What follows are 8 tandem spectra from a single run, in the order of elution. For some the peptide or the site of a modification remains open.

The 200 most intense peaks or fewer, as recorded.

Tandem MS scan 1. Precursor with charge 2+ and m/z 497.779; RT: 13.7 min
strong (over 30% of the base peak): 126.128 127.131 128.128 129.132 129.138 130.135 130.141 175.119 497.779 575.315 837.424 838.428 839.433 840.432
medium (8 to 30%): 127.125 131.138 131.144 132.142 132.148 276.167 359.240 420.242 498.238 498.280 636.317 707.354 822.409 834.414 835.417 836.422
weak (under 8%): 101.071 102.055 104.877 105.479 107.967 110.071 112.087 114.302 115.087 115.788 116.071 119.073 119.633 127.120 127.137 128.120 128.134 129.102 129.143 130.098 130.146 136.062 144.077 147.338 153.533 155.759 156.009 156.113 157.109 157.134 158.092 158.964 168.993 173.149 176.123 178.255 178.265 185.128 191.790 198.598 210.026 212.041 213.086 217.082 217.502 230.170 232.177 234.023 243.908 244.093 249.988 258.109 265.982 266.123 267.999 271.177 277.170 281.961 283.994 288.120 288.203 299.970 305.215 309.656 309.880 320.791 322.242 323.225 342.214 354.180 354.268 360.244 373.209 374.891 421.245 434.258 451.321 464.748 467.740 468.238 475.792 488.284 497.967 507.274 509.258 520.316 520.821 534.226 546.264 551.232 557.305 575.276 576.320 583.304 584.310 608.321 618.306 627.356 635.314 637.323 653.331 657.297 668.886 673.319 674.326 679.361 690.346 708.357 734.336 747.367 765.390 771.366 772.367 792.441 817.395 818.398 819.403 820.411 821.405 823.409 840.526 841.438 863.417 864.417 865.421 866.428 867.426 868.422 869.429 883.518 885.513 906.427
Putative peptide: unidentified

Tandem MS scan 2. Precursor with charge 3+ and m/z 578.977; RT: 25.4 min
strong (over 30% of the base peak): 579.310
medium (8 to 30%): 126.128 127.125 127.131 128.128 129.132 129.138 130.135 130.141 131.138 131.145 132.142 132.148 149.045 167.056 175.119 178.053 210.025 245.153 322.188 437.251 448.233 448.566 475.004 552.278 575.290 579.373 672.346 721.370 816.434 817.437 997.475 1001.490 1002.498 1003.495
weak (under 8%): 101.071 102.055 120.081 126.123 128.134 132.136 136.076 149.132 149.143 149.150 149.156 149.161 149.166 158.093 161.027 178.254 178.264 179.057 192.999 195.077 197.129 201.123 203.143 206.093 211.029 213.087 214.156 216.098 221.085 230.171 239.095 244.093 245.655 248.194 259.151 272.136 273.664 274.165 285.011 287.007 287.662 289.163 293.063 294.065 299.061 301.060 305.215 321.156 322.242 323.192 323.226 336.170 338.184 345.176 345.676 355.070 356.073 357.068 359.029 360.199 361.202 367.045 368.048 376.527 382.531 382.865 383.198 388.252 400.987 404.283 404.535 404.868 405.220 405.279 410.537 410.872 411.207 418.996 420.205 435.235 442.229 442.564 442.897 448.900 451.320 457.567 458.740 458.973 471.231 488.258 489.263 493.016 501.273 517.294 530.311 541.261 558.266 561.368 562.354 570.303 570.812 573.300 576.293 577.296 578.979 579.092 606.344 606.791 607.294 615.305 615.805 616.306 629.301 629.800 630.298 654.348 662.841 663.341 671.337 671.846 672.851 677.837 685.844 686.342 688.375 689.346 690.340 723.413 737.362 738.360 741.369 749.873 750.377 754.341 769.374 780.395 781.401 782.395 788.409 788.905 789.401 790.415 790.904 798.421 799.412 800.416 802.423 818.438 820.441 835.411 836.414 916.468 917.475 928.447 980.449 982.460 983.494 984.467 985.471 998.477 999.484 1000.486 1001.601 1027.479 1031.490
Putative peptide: none found

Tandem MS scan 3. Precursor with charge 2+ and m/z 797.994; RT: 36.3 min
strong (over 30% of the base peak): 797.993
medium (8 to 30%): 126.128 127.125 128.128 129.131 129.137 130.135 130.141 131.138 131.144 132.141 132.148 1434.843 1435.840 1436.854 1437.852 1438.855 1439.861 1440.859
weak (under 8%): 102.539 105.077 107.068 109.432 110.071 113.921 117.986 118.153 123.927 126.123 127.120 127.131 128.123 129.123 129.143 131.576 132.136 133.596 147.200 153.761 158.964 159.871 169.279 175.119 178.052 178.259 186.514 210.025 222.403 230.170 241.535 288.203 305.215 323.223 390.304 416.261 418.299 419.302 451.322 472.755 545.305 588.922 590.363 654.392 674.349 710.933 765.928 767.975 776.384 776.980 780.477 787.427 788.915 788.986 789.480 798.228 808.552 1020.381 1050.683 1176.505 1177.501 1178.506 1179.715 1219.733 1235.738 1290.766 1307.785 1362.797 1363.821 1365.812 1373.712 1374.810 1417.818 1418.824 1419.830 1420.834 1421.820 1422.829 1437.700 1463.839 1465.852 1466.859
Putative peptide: (+304.21)-AK(+304.21)LEEQLR
Confidence: 95%
Next best: nothing close
Modifications: a TMTpro tag on the N-terminus and a TMTpro tag on K2
Bonds covered: 7 of 7
Residues whose order the peaks leave open: none
Annotated peaks: 126.123 = tag reporter, 126.128 = tag reporter, 127.120 = tag reporter, 127.125 = tag reporter, 127.131 = tag reporter, 128.123 = tag reporter, 128.128 = tag reporter, 129.131 = tag reporter, 129.137 = tag reporter, 129.143 = tag reporter, 130.135 = tag reporter, 130.141 = tag reporter, 131.138 = tag reporter, 131.144 = tag reporter, 132.136 = tag reporter, 132.141 = tag reporter, 132.148 = tag reporter, 175.119 = y1, 288.203 = y2, 305.215 = intact tag, 416.261 = y3, 545.305 = y4, 590.363 = b5²⁺, 654.392 = b6²⁺, 674.349 = y5, 710.933 = b7²⁺, 787.427 = y6, 788.986 = precursor-H2O²⁺, 789.480 = precursor-NH3²⁺, 797.993 = precursor²⁺, 808.552 = b2, 1050.683 = b4, 1179.715 = b5, 1219.733 = y7, 1290.766 = b6-NH3, 1307.785 = b6

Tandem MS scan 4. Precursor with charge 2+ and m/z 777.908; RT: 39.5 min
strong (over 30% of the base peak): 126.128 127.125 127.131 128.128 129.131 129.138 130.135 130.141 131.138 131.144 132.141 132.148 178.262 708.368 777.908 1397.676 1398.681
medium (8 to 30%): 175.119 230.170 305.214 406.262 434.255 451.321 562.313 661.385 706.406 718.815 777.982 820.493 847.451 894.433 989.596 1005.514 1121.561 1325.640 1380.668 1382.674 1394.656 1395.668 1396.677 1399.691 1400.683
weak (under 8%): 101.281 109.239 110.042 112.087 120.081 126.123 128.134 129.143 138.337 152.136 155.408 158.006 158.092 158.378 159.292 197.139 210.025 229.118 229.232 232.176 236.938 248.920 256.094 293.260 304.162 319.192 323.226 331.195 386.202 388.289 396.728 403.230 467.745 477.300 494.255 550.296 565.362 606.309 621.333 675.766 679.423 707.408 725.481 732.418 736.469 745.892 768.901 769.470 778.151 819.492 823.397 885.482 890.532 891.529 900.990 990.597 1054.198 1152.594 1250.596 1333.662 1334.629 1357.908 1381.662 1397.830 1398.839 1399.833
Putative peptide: none found

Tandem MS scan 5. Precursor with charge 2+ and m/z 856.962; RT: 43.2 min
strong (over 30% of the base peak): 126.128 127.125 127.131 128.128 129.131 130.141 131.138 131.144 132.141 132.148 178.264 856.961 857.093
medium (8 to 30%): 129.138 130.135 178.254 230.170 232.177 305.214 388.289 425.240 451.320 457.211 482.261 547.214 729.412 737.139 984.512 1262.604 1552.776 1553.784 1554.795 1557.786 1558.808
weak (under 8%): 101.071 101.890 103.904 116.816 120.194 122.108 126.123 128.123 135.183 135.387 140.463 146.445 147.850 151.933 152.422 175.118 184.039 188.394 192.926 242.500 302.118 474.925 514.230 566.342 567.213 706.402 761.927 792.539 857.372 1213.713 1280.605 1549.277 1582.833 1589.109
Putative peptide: (+42.01)-MQSYK(+304.21)YDK(+304.21)
Confidence: 45%
Next best: none of these (55%)
Annotated peaks: 101.071 = imm Q, 126.123 = tag reporter, 126.128 = tag reporter, 127.125 = tag reporter, 127.131 = tag reporter, 128.123 = tag reporter, 128.128 = tag reporter, 129.131 = tag reporter, 129.138 = tag reporter, 130.135 = tag reporter, 130.141 = tag reporter, 131.138 = tag reporter, 131.144 = tag reporter, 132.141 = tag reporter, 132.148 = tag reporter, 302.118 = b2, 305.214 = intact tag, 451.320 = y1, 566.342 = y2, 706.402 = y6²⁺, 729.412 = y3, 761.927 = y7-NH3²⁺, 856.961 = precursor²⁺, 984.512 = b5, 1262.604 = b7

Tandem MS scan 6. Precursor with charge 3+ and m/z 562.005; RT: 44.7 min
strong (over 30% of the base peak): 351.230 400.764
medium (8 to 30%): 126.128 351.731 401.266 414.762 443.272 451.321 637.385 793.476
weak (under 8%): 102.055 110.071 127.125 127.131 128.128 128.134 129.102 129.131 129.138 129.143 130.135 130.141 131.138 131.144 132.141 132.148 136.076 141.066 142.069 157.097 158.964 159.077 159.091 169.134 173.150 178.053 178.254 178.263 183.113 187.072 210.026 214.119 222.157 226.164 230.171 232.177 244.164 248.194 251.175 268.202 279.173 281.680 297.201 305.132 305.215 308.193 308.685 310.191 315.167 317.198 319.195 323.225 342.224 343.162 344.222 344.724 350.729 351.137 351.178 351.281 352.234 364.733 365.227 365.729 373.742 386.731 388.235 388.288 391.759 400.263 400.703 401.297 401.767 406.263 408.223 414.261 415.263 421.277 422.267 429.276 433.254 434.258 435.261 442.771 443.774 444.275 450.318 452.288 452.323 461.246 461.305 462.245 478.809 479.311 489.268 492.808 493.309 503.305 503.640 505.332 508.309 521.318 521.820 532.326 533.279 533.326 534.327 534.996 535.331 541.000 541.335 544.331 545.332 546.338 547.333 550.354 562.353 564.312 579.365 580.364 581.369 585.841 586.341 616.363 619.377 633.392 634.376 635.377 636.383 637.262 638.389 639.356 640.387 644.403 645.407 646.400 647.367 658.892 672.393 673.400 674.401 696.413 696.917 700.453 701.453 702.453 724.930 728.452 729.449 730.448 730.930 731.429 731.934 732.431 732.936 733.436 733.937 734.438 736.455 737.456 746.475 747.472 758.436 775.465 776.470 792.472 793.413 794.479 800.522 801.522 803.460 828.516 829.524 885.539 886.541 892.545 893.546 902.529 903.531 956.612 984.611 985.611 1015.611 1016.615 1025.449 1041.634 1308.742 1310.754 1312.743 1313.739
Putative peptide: no peptide assigned

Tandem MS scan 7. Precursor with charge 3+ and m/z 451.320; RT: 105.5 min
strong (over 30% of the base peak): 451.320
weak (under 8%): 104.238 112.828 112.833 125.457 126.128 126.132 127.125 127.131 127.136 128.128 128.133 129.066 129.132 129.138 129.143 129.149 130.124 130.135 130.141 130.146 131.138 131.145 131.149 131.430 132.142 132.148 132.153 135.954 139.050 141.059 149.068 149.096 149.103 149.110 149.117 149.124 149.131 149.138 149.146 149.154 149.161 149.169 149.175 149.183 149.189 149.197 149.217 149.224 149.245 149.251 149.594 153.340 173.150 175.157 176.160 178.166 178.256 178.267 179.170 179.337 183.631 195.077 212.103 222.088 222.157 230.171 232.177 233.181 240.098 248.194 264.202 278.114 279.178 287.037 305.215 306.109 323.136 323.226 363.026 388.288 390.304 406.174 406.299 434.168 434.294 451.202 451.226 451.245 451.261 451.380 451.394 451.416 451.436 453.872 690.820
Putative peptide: no peptide assigned

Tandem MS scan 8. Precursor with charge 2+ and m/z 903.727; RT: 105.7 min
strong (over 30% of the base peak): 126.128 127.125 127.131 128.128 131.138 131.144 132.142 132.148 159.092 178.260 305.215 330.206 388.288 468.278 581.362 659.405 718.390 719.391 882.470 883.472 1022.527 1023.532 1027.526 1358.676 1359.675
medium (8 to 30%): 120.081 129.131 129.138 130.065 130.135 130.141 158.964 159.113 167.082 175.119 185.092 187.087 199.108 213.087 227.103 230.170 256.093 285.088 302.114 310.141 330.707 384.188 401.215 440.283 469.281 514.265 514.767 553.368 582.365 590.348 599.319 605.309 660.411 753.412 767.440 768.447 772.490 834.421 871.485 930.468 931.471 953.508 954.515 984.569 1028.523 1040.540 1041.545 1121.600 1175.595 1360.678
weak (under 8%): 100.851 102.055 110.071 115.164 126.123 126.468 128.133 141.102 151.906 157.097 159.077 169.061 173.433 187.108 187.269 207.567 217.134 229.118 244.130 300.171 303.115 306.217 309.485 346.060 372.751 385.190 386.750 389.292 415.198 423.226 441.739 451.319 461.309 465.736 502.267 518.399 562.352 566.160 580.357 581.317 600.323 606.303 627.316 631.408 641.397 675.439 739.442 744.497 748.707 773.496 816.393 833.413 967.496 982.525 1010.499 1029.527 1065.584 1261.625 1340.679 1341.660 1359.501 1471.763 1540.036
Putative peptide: unassigned
Several fragments fit a peptide of similar m/z: (+304.21)-YLWDASVEPDPEK(+304.21)IPSFPPDLGFPER, charge 4, m/z 903.23; its peaks: 175.119 = y1, 401.215 = y3, 581.362 = b2, 605.309 = y5, 718.390 = y6, 767.440 = b3, 833.413 = y7, 882.470 = b4, 930.468 = y8, 953.508 = b5, 1027.526 = y9, 1040.540 = b6, 1261.625 = y11, 1358.676 = y12, 1471.763 = y13

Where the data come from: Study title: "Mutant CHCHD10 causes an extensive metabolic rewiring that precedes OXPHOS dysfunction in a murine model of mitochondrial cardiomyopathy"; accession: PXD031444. The material is from Mus musculus. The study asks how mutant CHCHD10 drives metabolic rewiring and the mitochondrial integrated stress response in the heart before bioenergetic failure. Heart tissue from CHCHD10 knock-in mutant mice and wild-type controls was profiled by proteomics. Conditions of this sample: material: heart. The peptides result from digestion with trypsin. Setup: Orbitrap Fusion Lumos, HCD.